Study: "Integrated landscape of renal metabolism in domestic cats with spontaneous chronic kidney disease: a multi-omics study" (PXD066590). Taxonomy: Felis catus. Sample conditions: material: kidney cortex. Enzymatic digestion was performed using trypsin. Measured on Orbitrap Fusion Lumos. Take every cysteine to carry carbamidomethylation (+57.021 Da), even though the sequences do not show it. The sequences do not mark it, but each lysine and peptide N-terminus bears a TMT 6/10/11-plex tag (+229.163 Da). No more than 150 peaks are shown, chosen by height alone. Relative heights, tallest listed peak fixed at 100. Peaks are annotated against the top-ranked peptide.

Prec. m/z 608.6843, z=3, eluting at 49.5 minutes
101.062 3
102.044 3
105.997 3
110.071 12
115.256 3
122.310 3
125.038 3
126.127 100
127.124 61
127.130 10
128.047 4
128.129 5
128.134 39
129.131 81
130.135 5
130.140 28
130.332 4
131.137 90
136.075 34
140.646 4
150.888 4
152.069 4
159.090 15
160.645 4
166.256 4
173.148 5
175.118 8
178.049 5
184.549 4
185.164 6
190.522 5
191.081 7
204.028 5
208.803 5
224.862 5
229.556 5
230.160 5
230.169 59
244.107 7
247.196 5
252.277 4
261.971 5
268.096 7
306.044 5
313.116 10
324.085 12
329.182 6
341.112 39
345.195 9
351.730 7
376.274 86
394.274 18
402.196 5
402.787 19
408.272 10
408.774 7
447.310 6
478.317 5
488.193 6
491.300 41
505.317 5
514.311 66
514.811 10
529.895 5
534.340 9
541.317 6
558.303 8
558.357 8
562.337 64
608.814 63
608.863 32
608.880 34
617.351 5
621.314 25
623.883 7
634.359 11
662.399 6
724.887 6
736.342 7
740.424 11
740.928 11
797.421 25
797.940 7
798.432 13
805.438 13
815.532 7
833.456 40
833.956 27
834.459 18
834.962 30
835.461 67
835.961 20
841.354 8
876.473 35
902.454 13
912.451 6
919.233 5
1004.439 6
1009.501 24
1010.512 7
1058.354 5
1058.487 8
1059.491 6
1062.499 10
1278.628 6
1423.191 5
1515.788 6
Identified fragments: y1 at 376.274, y2 at 505.317, y3 at 634.359, y4 at 797.421, y5 at 912.451, y6 at 1009.501, y8^2 at 740.424, b1 at 345.195, b2^2 at 351.730, b3 at 815.532, b3^2 at 408.272, b5^2 at 514.311, b8^2 at 724.887, immonium Y at 136.075, whole tag at 230.169, tag reporter at 126.127, tag reporter at 127.124, tag reporter at 127.130, tag reporter at 128.129, tag reporter at 128.134, tag reporter at 129.131, tag reporter at 130.135, tag reporter at 130.140, tag reporter at 131.137, b3^2 M+1 at 408.774, b5^2 M+1 at 514.811, y8^2 M+1 at 740.928, y6 M+1 at 1010.512
Peptide candidates: {"DKLPDYEEK": "99%"}
Modified residues: only the fixed ones | Molecular formula: C74[13C]12H137N14[15N]3O25 | Theoretical neutral mass: 1823.0285 Da | Precursor mass error: +1.4 ppm | Explained intensity: 46% | From protein: Acireductone dioxygenase (ADI1, A0ABI7VQ95) | Organism: Felis catus | Measured neutral mass: 1823.031 Da